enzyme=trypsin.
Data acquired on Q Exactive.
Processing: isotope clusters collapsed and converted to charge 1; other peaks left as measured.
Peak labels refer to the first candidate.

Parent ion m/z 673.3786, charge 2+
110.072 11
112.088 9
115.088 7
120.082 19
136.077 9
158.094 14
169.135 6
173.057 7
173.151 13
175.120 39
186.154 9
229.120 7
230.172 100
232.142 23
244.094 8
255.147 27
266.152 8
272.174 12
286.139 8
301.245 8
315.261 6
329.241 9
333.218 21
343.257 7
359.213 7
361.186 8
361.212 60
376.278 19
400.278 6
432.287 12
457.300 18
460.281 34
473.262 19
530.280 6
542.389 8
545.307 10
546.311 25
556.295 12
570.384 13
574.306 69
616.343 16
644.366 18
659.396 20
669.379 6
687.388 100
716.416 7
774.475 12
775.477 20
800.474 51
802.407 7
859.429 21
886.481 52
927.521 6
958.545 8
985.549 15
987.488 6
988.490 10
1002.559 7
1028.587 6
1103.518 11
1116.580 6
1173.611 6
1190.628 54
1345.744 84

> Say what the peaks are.
230.172 -> whole tag, 361.212 -> b1, 886.481 -> y8, 175.120 -> y1, 460.281 -> b2, 255.147 -> y2-NH3, 333.218 -> a1, 120.082 -> immonium F, 644.366 -> b4, 985.549 -> y9, 158.094 -> y1-NH3, 432.287 -> a2, 272.174 -> y2, 112.088 -> immonium R-NH3, 927.521 -> b7

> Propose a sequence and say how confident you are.
[+229.1629]-MVPSPVSFPR
Reliability: very strong

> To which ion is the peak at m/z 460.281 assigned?
mz=460.281; ion=b2; description=the first 2 residues (MV), charge 1+

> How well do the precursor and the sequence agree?
We calculate m/z 673.3786, so the error is 0.0 ppm.

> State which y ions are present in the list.
y1, y2, y8 and y9.

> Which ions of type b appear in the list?
b1, b2, b4 and b7.